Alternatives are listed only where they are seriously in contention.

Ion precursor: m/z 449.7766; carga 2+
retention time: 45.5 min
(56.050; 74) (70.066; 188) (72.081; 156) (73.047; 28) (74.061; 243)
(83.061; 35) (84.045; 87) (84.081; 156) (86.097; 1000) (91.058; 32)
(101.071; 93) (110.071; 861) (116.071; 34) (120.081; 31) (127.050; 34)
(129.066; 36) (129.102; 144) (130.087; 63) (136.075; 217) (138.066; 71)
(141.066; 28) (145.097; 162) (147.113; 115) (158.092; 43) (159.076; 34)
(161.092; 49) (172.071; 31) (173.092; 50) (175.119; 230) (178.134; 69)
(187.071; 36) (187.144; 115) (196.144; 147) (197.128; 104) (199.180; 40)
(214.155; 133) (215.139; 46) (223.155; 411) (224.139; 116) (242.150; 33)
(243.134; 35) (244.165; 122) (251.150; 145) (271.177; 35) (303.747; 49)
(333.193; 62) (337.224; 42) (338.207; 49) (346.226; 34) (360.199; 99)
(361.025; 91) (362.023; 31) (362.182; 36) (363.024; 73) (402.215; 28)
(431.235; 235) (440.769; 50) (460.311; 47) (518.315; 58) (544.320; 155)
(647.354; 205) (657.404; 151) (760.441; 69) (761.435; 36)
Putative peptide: QLLLAGQR
Certainty: firm, 99%
Competing matches: n/a
Modified residues: none
Elemental formula: C39H71N13O11
Mass error: -1.1 ppm
Cleavages seen: 5 of 7
Observed mass: 897.539 Da
Order taken from the database: Q1-L2, G6-Q7
Marked peaks:
(56.050; 74)[unknown] (70.066; 188)[unknown] (72.081; 156)[unknown] (73.047; 28)[unknown] (74.061; 243)[unknown]
(83.061; 35)[unknown] (84.045; 87)[immonium Q-NH3] (84.081; 156)[unknown] (86.097; 1000)[immonium L/I] (91.058; 32)[unknown]
(101.071; 93)[a1] (110.071; 861)[unknown] (116.071; 34)[unknown] (120.081; 31)[unknown] (127.050; 34)[unknown]
(129.066; 36)[unknown] (129.102; 144)[unknown] (130.087; 63)[unknown] (136.075; 217)[unknown] (138.066; 71)[unknown]
(141.066; 28)[unknown] (145.097; 162)[unknown] (147.113; 115)[unknown] (158.092; 43)[y1-NH3] (159.076; 34)[unknown]
(161.092; 49)[unknown] (172.071; 31)[unknown] (173.092; 50)[unknown] (175.119; 230)[y1] (178.134; 69)[unknown]
(187.071; 36)[unknown] (187.144; 115)[unknown] (196.144; 147)[unknown] (197.128; 104)[unknown] (199.180; 40)[unknown]
(214.155; 133)[a2] (215.139; 46)[unknown] (223.155; 411)[unknown] (224.139; 116)[b2-H2O] (242.150; 33)[b2]
(243.134; 35)[unknown] (244.165; 122)[unknown] (251.150; 145)[unknown] (271.177; 35)[unknown] (303.747; 49)[unknown]
(333.193; 62)[unknown] (337.224; 42)[b3-H2O] (338.207; 49)[b3-NH3] (346.226; 34)[unknown] (360.199; 99)[y3]
(361.025; 91)[unknown] (362.023; 31)[unknown] (362.182; 36)[unknown] (363.024; 73)[unknown] (402.215; 28)[unknown]
(431.235; 235)[y4] (440.769; 50)[parent-H2O^2+] (460.311; 47)[unknown] (518.315; 58)[unknown] (544.320; 155)[y5]
(647.354; 205)[unknown] (657.404; 151)[y6] (760.441; 69)[unknown] (761.435; 36)[unknown]

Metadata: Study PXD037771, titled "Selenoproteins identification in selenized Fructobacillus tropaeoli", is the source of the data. The sample under study is from Fructobacillus tropaeoli. Cell-free extract separated by SEC (Superdex 200) with ICP-MS detection of Se; main peak collected, reduced (DTT), alkylated (iodoacetamide), trypsin digested on filter; nanoLC C18 90 min gradient, Q Exactive HF MS/MS. Sample details: strain: CRL 2034; material: cell-free extract; medium: MRSf; time: 24 h growth; extract: size-exclusion chromatography selenium peak fraction, trypsin digest. Protease used: trypsin. Peptides were fragmented with HCD and the spectra were recorded on Q Exactive HF.